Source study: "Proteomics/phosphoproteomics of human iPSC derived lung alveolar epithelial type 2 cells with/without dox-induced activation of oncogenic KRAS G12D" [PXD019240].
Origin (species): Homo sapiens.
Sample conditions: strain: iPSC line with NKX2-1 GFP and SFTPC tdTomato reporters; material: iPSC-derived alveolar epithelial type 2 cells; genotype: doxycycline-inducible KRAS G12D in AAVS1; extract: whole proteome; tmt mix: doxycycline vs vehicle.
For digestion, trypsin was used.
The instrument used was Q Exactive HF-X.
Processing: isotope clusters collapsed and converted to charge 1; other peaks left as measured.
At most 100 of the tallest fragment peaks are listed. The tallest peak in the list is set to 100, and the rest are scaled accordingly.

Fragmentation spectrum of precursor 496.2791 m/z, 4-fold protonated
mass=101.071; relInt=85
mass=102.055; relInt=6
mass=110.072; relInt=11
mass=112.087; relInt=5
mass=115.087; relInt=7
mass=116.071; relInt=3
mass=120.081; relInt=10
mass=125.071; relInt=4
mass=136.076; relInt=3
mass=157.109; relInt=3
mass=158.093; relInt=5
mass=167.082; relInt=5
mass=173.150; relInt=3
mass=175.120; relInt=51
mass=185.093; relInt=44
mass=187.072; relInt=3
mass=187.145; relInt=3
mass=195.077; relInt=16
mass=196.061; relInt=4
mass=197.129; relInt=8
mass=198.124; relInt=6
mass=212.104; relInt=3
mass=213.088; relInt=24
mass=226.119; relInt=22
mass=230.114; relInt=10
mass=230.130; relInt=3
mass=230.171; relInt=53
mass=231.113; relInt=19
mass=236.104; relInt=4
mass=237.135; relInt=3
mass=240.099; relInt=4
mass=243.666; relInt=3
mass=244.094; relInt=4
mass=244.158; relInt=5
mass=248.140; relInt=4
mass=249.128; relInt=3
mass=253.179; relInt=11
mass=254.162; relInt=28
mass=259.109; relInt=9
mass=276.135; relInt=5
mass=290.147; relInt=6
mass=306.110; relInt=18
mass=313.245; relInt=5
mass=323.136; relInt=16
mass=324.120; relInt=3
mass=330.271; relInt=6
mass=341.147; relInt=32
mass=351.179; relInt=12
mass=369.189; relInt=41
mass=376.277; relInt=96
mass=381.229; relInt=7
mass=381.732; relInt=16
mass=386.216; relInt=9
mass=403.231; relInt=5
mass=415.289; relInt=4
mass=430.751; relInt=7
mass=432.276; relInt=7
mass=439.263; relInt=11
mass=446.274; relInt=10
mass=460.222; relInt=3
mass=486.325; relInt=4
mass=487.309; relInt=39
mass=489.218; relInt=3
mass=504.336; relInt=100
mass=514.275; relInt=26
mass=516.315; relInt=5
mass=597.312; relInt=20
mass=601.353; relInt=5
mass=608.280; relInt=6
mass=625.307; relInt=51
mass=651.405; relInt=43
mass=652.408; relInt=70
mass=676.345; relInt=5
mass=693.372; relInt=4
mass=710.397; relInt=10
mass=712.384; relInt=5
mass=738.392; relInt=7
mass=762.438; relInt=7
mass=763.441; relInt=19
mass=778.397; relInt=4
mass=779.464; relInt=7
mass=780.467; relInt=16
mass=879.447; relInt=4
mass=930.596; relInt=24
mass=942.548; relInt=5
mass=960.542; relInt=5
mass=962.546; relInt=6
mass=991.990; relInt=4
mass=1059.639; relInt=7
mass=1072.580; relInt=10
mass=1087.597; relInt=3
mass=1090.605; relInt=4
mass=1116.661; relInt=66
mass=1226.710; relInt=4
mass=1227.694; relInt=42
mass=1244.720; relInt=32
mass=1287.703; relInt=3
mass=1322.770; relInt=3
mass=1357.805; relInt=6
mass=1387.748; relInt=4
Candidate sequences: {"RPDQQLQGEGK[+229.1629]IIDR": 0.99}
Elemental formula: C81[13C]4H145N26[15N]O27; Theoretical neutral mass: 1981.0908 Da; Matched intensity: 42%; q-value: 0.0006; Organism: Homo sapiens; Precursor neutral mass: 1981.087 Da; Order taken from the database: R1-P2, G10-K11
Peaks accounted for: immonium Q = 101.071 | immonium E = 102.055 | immonium R-NH3 = 112.087 | y(1)-H2O = 157.109 | y(1)-NH3 = 158.093 | y(1) = 175.120 | whole tag = 230.171 | b(2)-NH3 = 237.135 | GEG internal = 244.094 | b(4)++ = 249.128 | b(2) = 254.162 | y(2) = 290.147 | PDQ internal = 341.147 | b(3)-H2O = 351.179 | b(3) = 369.189 | y(3) = 403.231 | y(4) = 516.315 | a(5) = 597.312 | GEGK[+229.1629] internal = 601.353 | b(5)-NH3 = 608.280 | b(5) = 625.307 | a(6) = 710.397 | b(6) = 738.392 | y(6) = 930.596 | y(7) = 1059.639 | y(8) = 1116.661 | y(9)-H2O = 1226.710 | y(9)-NH3 = 1227.694 | y(9) = 1244.720 | y(10) = 1357.805